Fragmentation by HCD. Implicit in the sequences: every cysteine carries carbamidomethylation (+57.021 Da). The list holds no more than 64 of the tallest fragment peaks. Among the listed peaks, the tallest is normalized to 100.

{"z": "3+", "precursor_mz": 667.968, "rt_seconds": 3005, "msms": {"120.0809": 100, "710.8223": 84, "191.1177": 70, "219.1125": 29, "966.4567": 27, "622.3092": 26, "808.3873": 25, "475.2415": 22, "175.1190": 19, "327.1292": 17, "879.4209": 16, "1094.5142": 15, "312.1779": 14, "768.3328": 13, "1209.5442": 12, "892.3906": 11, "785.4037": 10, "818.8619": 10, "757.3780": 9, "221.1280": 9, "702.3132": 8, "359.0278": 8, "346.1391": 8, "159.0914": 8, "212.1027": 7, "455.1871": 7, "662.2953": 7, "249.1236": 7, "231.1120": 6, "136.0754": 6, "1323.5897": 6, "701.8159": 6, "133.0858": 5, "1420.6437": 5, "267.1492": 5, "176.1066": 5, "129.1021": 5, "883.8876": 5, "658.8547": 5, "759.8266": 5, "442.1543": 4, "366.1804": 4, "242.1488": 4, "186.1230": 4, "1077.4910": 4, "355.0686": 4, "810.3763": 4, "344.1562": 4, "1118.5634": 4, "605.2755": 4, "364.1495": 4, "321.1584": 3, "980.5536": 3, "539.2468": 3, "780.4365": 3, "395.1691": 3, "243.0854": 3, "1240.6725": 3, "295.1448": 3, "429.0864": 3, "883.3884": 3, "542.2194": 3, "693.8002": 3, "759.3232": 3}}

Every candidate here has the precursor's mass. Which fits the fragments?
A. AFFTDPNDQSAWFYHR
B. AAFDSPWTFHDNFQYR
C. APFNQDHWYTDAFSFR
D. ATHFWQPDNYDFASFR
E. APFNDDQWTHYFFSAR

A = AFFTDPNDQSAWFYHR. The b and y ions that match come to 19 for A, 1 for B, 1 for C, 1 for D and 1 for E.

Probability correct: 99%
Fragment assignments:
  120.0809 F immonium
  136.0754 Y immonium
  159.0914 W immonium
  175.1190 y1
  191.1177 a2
  212.1027 internal PN
  219.1125 b2
  221.1280 internal FT-CO
  231.1120 internal FT-H2O
  249.1236 internal FT
  267.1492 internal FF-CO
  295.1448 internal FF
  312.1779 y2
  327.1292 internal DPN
  346.1391 internal FTD-H2O
  364.1495 internal FTD
  366.1804 b3
  442.1543 internal DPND
  455.1871 internal PNDQ
  475.2415 y3
  539.2468 y8-NH3^2
  542.2194 internal PNDQS
  605.2755 y9^2
  622.3092 y4
  662.2953 y10^2
  701.8159 y11-H2O^2
  702.3132 y11-NH3^2
  710.8223 y11^2
  759.3232 y12-H2O^2
  759.8266 y12-NH3^2
  768.3328 y12^2
  808.3873 y5
  818.8619 y13^2
  879.4209 y6
  883.3884 y14-H2O^2
  883.8876 y14-NH3^2
  892.3906 y14^2
  966.4567 y7
  1077.4910 y8-NH3
  1094.5142 y8
  1209.5442 y9
  1323.5897 y10
  1420.6437 y11